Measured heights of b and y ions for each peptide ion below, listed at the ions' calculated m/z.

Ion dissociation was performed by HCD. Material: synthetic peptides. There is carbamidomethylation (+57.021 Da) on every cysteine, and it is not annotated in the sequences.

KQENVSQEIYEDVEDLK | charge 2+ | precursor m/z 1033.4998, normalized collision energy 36
    147.11   69.9 y1
    257.16   23.0 b2
    260.20   100.0 y2
    375.22   46.9 y3
    386.20   32.1 b3
    472.23   8.8 b8^2
    500.25   12.6 b4
    504.27   41.4 y4
    599.31   33.0 b5
    603.33   51.9 y5
    686.35   11.0 b6
    718.36   33.4 y6
    814.41   11.8 b7
    847.40   19.5 y7
    943.45   30.7 b8
    960.45   2.5 b16^2
    1010.47   38.0 y8
    1056.53   30.2 b9
    1123.55   13.1 y9
    1219.60   4.2 b10
    1252.59   9.9 y10
    1348.64   4.6 b11
    1380.65   3.1 y11
    1463.66   8.6 b12
    1467.68   17.5 y12
    1680.80   2.8 y14

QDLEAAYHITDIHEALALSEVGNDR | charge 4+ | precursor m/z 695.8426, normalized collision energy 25
    175.12   4.3 y1
    244.09   5.4 b2
    280.64   6.5 y5^2
    388.68   17.7 y7^2
    404.19   7.2 y3
    445.22   4.3 y8^2
    461.21   100.0 y4
    546.26   7.1 b14^3
    560.28   69.2 y5
    569.94   17.5 b15^3
    607.63   13.3 b16^3
    629.29   3.6 b11^2
    631.31   31.7 b17^3
    669.01   11.1 b18^3
    689.32   38.0 y6
    741.03   12.0 b20^3
    762.39   21.7 y14^2
    776.35   87.8 y7
    870.43   5.4 y16^2
    884.77   7.1 y24^3
    889.44   41.2 y8
    910.94   16.3 b16^2
    946.46   27.1 b17^2
    960.47   27.5 y9
    995.50   5.6 y18^2
    1003.00   7.1 b18^2
    1073.56   6.9 y10
    1144.60   7.0 y11

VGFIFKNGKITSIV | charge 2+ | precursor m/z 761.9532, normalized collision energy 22
    231.17   4.7 y2
    304.17   17.6 b3
    417.25   11.1 b4
    419.25   6.5 y4
    564.32   7.4 b5
    603.36   8.9 b11^2
    610.37   6.0 y11^2
    646.87   21.4 b12^2
    683.91   4.0 y12^2
    692.41   5.7 b6
    703.41   100.0 b13^2
    712.42   6.9 y13^2
    831.49   7.7 y8
    959.59   8.9 y9
    991.57   4.8 b9
    1104.66   12.5 b10
    1106.66   12.8 y10
    1205.70   3.6 b11

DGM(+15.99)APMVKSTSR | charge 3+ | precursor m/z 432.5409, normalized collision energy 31
    173.06   11.1 b2
    175.12   12.9 y1
    225.62   1.1 y4^2
    262.15   4.9 y2
    289.67   9.4 y5^2
    320.09   14.6 b3
    339.20   4.7 y6^2
    363.20   12.4 y3
    391.13   1.6 b4
    404.72   11.8 y7^2
    450.23   72.9 y4
    453.25   100.0 y8^2
    488.18   1.8 b5
    488.77   64.8 y9^2
    562.28   9.5 y10^2
    578.33   41.8 y5
    590.79   3.3 y11^2
    677.39   28.7 y6
    808.43   16.5 y7
    905.49   13.1 y8